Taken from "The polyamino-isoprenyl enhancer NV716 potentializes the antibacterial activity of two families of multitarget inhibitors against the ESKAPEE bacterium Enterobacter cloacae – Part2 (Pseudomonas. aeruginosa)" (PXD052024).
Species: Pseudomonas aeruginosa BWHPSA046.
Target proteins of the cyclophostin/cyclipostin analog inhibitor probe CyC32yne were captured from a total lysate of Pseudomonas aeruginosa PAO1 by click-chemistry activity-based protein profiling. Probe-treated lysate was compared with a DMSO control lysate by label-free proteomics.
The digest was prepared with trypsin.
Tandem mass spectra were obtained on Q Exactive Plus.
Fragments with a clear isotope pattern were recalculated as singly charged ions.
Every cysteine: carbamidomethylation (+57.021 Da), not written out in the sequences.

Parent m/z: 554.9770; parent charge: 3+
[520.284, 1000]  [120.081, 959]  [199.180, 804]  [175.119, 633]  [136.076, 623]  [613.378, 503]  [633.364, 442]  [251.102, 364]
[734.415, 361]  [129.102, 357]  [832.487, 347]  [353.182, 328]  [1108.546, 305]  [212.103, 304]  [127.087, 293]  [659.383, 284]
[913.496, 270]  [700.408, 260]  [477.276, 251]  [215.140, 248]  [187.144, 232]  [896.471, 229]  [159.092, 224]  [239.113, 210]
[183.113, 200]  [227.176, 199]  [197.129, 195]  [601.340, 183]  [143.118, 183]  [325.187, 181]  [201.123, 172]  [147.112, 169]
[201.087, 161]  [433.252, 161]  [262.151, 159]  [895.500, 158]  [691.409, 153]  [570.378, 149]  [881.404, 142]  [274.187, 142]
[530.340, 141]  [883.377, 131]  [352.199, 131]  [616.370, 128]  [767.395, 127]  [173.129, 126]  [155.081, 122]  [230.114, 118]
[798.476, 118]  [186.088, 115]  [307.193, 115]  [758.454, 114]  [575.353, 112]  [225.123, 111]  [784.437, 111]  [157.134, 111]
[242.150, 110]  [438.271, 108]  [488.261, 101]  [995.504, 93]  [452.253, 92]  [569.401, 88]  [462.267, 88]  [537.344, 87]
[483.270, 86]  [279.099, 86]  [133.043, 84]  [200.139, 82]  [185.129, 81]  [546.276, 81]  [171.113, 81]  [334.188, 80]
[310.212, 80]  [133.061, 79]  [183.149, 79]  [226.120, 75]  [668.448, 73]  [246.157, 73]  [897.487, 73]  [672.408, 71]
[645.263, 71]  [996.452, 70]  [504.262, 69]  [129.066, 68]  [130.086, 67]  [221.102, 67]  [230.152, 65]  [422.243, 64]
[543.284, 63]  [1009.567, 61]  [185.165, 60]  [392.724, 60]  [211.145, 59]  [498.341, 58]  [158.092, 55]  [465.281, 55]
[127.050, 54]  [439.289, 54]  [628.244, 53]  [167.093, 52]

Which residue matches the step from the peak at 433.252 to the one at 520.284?
That is a gap of 87.032, so it matches serine (S) (residue mass 87.032).

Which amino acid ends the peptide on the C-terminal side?
The residue is arginine (R).

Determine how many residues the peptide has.
The peptide has 14 residues.

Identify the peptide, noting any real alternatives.
YPNLLVTQTLSK[+43.0058]SR 90%

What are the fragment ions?
136.076 = imm(Y), 158.092 = y1-NH3, 175.119 = y1, 262.151 = y2, 325.187 = int PNL, 433.252 = y3, 438.271 = int PNLL, 520.284 = y4, 537.344 = int PNLLV, 601.340 = b5, 633.364 = y5, 672.408 = a6, 700.408 = b6, 734.415 = y6

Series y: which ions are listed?
y1, y2, y3, y4, y5 and y6.

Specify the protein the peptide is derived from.
Histidinol-phosphate aminotransferase 1 (hisC1, Q9HVX0), residues 199 to 212.

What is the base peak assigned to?
The peak at m/z 520.284 is the ion y4, which here means the last 4 residues (SKSR), charge 1+.